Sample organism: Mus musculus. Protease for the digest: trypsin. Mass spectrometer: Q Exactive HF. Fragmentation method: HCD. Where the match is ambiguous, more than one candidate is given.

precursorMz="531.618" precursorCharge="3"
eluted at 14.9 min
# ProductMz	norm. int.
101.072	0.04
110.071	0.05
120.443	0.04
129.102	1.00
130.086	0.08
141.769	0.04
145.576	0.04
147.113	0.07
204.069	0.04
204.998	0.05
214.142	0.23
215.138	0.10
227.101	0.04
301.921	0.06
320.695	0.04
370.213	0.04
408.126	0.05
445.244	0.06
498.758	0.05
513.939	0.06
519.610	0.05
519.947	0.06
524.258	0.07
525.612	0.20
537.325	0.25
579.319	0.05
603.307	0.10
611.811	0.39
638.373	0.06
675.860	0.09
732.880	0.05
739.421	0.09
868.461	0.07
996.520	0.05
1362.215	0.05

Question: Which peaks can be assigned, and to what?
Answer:
* 129.102 = y1-18
* 611.811 = y10^2
* 537.325 = y4
* 525.612 = parent-18^3
* 215.138 = a2
* 675.860 = y11^2
* 739.421 = y6
* 130.086 = y1-17
* 868.461 = y7
* 147.113 = y1
* 638.373 = y5
* 110.071 = immonium H
* 996.520 = y8
* 101.072 = immonium Q
* 227.101 = internal PE
* 370.213 = y6^2

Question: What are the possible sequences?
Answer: ELKPEQETTPRHK
Assignment confidence: 99%

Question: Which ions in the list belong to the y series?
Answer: y1, y4, y5, y6, y7, y8, y10 and y11.